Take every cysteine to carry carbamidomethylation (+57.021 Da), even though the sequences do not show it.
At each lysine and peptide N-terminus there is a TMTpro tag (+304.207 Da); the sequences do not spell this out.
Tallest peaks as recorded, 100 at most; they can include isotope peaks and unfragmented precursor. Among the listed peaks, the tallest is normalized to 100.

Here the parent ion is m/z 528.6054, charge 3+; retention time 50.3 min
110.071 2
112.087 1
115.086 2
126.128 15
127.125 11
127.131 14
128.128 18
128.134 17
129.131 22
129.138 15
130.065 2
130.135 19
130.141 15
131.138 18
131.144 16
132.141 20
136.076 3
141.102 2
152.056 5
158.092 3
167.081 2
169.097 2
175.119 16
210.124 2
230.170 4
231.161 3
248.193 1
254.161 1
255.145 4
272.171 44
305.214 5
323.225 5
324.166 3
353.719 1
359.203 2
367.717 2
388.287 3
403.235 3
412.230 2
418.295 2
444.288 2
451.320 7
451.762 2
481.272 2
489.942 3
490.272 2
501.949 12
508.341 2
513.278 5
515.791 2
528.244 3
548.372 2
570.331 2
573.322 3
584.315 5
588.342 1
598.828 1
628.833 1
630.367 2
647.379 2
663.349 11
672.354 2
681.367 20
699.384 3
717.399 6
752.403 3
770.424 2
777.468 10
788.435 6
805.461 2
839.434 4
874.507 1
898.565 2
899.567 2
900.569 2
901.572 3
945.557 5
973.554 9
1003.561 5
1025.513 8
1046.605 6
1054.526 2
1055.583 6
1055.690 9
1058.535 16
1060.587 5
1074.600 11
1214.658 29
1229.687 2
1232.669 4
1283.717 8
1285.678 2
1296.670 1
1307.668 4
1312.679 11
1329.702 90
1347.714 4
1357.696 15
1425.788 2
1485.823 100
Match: RWSAPATAS[+79.9663]PR (very high)
Mods: phosphorylation on S9
Molecular formula: C60[13C]7H108N19[15N]2O21P
Theoretical neutral mass: 1582.7942 Da
Precursor error: +0.1 ppm
Intensity explained: 51%
From protein: Transmembrane protein 238 (Tmem238, A9JSM3)
Protein positions: 122-132
Organism: Mus musculus
Neutral mass: 1582.794 Da
Marked peaks: 175.119 [y1], 272.171 [y2], 231.161 [b1 2+], 367.717 [b3 2+], 805.461 [b4], 403.235 [b4 2+], 451.762 [b5 2+], 973.554 [b6], 1074.600 [b7], 573.322 [b8 2+], 158.092 [y1-NH3], 254.161 [y2-H2O], 255.145 [y2-NH3], 412.230 [y4-H3PO4], 513.278 [y5-H3PO4], 584.315 [y6-H3PO4], 681.367 [y7-H3PO4], 752.403 [y8-H3PO4], 839.434 [y9-H3PO4], 1025.513 [y10-H3PO4], 630.367 [b2-NH3], 717.399 [b3-NH3], 359.203 [b3-NH3 2+], 788.435 [b4-NH3], 1214.658 [b9-H3PO4], 777.468 [a4], 945.557 [a6], 1046.605 [a7], 112.087 [Imm-R-NH3], 305.214 [intact tag], 126.128 [reporter ion], 127.125 [reporter ion], 127.131 [reporter ion], 128.128 [reporter ion], 128.134 [reporter ion], 129.131 [reporter ion], 129.138 [reporter ion], 130.135 [reporter ion], 130.141 [reporter ion], 131.138 [reporter ion], 131.144 [reporter ion], 132.141 [reporter ion]

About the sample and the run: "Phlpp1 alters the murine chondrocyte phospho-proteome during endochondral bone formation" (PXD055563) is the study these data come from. The material is from Mus musculus. Sample details: material: chondrocytes; extract: phosphopeptide enriched (Fe-NTA); fraction: 02. Peptides were generated by digestion with trypsin. Note that the instrument was Orbitrap Fusion Lumos.